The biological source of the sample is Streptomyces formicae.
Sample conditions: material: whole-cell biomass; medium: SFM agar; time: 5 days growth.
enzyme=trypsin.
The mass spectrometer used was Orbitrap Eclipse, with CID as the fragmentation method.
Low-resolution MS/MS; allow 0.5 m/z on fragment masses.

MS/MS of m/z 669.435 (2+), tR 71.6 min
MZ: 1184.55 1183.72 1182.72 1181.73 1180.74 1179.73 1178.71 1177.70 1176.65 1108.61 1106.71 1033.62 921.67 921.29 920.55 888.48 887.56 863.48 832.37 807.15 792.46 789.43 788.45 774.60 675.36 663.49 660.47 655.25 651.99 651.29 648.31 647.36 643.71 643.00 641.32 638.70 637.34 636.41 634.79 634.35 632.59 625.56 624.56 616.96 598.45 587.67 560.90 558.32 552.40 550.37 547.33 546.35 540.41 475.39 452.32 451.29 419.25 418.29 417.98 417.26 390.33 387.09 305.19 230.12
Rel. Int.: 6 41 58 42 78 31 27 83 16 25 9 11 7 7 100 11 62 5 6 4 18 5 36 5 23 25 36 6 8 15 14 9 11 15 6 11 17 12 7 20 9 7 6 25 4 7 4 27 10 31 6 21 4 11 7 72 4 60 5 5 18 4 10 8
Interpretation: [TMTpro]-IGAELVK[TMTpro] [99%]
Modified residues: a TMTpro tag on the N-terminus and a TMTpro tag on K7 | Chemical formula: C49[13C]14H110N10[15N]4O16 | Monoisotopic mass: 1336.8575 Da | Explained intensity: 44% | Cleavages seen: 6 of 6 | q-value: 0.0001 | Precursor neutral mass: 1336.855 Da | Order taken from the database: none
Assigned peaks: y6 at 920.55, y1 at 451.29, b6 at 887.56, b1 at 418.29, b5 at 788.45, precursor-H2O²⁺ at 660.47, y2 at 550.37, y3 at 663.49, b4 at 675.36, b3 at 546.35, y4 at 792.46, a1 at 390.33, b2 at 475.39, b6+i at 888.48, a4 at 647.36, y1+i at 452.32, b3+i at 547.33, b5+i at 789.43, y4-H2O at 774.60, y5 at 863.48, b1+i at 419.25